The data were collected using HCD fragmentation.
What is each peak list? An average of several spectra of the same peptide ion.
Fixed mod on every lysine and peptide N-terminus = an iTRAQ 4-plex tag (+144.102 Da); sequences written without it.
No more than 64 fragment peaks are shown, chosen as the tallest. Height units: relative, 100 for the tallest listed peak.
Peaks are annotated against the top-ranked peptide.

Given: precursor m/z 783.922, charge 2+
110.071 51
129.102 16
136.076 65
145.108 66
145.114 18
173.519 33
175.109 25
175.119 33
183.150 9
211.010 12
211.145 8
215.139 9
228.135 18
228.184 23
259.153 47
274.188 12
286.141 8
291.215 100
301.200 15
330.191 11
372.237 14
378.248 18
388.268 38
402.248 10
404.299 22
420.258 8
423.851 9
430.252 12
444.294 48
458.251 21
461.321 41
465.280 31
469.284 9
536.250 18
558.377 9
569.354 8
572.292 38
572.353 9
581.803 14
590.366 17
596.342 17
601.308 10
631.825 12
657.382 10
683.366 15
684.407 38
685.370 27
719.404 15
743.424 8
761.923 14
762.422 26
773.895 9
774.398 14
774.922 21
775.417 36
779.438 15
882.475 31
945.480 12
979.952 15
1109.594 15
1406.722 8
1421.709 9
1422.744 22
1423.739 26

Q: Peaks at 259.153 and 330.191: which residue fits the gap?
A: Taking the difference yields 71.038, in agreement with alanine (A), residue mass 71.037.

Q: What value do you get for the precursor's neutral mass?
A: By the relation M = (m/z − 1.00728) × 2, M is 1565.829 Da.

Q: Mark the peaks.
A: 291.215 y1, 404.299 y2, 461.321 y3, 590.366 y4, 719.404 y5, 882.475 y6, 1109.594 y8, 259.153 b1, 330.191 b2, 458.251 b3, 572.292 b4, 685.370 b5, 274.188 y1-17, 444.294 y3-17, 572.353 y4-18, 430.252 a3, 657.382 a5, 774.922 parent-18^2+, 775.417 parent-17^2+, 228.135 internal NI, 136.076 imm(Y), 145.108 cleaved tag

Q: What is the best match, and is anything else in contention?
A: NAQNIYEEGLK - 99%